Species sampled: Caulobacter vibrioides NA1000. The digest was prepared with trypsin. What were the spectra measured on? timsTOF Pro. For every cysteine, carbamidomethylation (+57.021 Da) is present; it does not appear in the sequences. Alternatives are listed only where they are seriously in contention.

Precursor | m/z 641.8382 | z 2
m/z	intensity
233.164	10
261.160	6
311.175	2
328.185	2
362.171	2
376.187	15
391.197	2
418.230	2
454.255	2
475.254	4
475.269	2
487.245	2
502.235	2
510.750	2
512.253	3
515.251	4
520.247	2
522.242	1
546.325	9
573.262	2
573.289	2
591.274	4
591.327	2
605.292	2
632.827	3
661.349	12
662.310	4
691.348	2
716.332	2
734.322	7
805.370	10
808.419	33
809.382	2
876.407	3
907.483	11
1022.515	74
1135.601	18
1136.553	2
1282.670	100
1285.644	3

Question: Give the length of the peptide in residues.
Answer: It has 11 residues.

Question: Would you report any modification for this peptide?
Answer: No modifications to list.

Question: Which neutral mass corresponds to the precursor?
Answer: It comes to 1281.662 Da, via (m/z − 1.00728) × 2.

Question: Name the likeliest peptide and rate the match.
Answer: FIDVFDKEAAK - 0.99

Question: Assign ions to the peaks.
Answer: y4 at 418.230 | y5 at 546.325 | y6 at 661.349 | y7 at 808.419 | y8 at 907.483 | y8^2 at 454.255 | y9 at 1022.515 | y10 at 1135.601 | b2 at 261.160 | b3 at 376.187 | b4 at 475.254 | b10 at 1136.553 | a2 at 233.164 | prec-18^2 at 632.827 | prec at 1282.670 | int. IDV at 328.185 | int. DVF at 362.171 | int. FDK at 391.197

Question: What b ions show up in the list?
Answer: b2, b3, b4 and b10.